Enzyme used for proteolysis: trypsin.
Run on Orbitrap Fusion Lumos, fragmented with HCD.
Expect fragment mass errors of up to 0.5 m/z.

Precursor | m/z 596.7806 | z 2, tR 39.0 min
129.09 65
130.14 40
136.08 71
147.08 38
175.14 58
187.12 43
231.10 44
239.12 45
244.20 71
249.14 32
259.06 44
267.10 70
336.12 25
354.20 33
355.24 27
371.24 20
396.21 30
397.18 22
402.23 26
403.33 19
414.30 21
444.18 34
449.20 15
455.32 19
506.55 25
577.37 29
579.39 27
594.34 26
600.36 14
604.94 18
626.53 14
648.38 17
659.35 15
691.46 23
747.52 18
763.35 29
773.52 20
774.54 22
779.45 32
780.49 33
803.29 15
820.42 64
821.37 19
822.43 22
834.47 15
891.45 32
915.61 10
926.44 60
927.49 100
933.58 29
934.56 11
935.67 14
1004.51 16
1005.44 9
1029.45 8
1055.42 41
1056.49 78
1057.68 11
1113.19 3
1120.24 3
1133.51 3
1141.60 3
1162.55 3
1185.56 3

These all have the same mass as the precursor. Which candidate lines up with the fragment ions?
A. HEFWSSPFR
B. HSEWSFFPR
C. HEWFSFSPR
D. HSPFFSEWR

A, that is, HEFWSSPFR. b and y ions matched: 9 for A, 4 for B, 7 for C and 3 for D.

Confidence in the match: very strong
Annotated peaks:
| m/z | ion |
|---|---|
| 175.14 | y1 |
| 239.12 | a2 |
| 249.14 | b2-H2O |
| 267.10 | b2 |
| 396.21 | b3-H2O |
| 402.23 | y3-NH3 |
| 414.30 | b3 |
| 600.36 | b4 |
| 779.45 | y6 |
| 926.44 | y7 |
| 1055.42 | y8 |